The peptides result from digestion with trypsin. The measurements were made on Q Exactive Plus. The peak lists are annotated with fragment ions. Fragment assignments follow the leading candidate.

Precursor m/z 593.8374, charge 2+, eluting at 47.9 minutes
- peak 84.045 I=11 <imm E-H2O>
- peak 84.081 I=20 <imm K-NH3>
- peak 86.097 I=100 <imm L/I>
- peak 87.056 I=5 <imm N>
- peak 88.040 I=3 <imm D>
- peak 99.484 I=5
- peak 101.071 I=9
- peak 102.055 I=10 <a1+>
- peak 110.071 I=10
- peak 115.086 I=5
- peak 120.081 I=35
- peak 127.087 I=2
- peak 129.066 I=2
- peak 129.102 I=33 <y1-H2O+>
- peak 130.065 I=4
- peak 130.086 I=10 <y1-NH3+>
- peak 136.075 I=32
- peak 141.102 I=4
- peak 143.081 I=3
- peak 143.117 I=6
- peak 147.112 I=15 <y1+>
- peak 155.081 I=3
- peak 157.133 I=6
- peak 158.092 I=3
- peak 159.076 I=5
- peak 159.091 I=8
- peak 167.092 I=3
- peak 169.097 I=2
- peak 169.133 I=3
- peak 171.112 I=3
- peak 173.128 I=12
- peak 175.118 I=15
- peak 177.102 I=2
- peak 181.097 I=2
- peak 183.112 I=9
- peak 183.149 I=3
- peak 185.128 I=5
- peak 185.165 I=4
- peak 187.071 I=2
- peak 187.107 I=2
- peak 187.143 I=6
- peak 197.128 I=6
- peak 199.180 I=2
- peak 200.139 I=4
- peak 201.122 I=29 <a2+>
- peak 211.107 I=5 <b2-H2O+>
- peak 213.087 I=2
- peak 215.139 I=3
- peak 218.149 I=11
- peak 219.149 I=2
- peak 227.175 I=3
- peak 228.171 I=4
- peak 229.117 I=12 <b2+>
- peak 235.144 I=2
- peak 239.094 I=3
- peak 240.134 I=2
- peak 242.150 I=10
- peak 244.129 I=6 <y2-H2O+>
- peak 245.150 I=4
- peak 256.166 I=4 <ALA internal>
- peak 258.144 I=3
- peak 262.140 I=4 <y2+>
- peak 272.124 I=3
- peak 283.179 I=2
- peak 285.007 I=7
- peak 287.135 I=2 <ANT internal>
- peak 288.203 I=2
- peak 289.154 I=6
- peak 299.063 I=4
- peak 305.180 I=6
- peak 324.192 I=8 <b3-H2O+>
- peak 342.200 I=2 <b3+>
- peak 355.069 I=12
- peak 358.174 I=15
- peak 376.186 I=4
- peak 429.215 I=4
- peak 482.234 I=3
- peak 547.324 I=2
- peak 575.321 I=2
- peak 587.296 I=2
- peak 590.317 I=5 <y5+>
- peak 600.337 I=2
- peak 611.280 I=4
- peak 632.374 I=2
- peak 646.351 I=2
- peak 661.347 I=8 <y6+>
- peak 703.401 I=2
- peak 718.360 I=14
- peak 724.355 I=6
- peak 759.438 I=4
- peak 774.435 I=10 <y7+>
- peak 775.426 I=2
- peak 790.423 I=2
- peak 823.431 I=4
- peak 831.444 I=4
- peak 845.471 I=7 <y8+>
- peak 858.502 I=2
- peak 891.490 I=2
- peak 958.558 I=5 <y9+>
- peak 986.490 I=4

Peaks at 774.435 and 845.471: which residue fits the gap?
Subtraction gives 71.036, which matches the residue mass of alanine (A) (71.037).

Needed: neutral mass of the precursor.
Multiplying (m/z − 1.00728) by 2 gives a neutral mass of 1185.660 Da.

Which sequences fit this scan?
1) EVLALANTLDK - 99%

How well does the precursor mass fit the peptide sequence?
Taking 593.8375 as the calculated m/z, the error equals -0.2 ppm.

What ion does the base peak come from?
For m/z 86.097, the assignment is imm L/I: the immonium ion of leucine or isoleucine.